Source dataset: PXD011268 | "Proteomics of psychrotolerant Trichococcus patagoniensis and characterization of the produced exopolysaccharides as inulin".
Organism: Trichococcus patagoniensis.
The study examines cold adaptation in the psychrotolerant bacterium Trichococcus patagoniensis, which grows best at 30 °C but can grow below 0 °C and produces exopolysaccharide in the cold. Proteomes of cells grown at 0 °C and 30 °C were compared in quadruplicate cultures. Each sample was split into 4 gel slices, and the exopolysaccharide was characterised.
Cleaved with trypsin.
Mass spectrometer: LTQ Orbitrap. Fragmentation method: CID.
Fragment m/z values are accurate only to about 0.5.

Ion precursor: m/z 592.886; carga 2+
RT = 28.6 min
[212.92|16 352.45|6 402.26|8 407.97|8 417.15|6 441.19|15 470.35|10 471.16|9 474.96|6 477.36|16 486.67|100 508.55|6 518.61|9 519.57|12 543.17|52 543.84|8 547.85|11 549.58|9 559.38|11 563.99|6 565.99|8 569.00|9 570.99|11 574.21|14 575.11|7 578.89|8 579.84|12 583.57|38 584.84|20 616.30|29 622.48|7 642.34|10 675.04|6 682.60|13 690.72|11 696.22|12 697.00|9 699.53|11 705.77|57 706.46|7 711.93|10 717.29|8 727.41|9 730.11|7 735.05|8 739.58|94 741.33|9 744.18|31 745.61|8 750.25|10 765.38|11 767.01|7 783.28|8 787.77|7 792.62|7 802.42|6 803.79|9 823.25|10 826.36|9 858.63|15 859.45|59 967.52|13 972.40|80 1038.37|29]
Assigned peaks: 402.26 -> y4, 616.30 -> y6 +TI, 744.18 -> y7 +K, 859.45 -> y8 +D, 972.40 -> y9 +L, 486.67 -> y9++, 543.17 -> y10++ +L, 212.92 -> b2 +VL, 441.19 -> b4 +LD, 783.28 -> b7 +KTI, 967.52 -> b9 +AL, 1038.37 -> b10 +A, 727.41 -> y7-NH3, 765.38 -> b7-H2O, 583.57 -> precursor-H2O++
Best match: VLLDKTIALAK - secure
Formula: C55H101N13O15
Explained intensity: 46%
Backbone bonds with an ion: 8 of 10
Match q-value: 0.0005
Protein's organism: Trichococcus patagoniensis